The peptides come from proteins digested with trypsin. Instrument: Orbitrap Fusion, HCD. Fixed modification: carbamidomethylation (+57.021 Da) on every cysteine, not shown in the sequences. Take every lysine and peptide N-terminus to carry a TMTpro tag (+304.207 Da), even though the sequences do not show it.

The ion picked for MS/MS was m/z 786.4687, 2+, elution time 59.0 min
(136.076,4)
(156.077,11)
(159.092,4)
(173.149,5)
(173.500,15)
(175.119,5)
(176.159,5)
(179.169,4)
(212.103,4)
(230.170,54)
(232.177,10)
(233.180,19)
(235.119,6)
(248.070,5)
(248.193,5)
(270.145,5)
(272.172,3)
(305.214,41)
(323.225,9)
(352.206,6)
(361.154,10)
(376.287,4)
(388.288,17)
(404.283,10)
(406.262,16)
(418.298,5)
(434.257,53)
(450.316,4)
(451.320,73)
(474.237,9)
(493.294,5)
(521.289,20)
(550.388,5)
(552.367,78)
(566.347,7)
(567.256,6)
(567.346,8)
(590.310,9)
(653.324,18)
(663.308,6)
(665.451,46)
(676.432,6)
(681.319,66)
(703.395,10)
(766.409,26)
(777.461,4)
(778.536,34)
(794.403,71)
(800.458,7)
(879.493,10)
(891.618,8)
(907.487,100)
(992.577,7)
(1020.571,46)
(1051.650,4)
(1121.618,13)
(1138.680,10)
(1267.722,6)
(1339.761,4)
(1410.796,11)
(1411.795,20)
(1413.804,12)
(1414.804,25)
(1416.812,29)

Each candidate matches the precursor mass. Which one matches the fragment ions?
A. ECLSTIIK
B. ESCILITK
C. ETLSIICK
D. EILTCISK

ESCILITK (B). The counts of b and y ions that match are 6 for A, 14 for B, 4 for C and 4 for D.

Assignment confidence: confident, 99%
Annotated peaks: y1 451.320; y2 552.367; y3 665.451; y4 778.536; y5 891.618; y6 1051.650; y7 1138.680; b1 434.257; b2 521.289; b3 681.319; b4 794.403; b5 907.487; b6 1020.571; b7 1121.618; b3-H2O 663.308; a1 406.262; a2 493.294; a3 653.324; a4 766.409; a5 879.493; a6 992.577; parent-H2O++ 777.461; int SC 248.070; int SCI 361.154; int SCIL 474.237; whole tag 305.214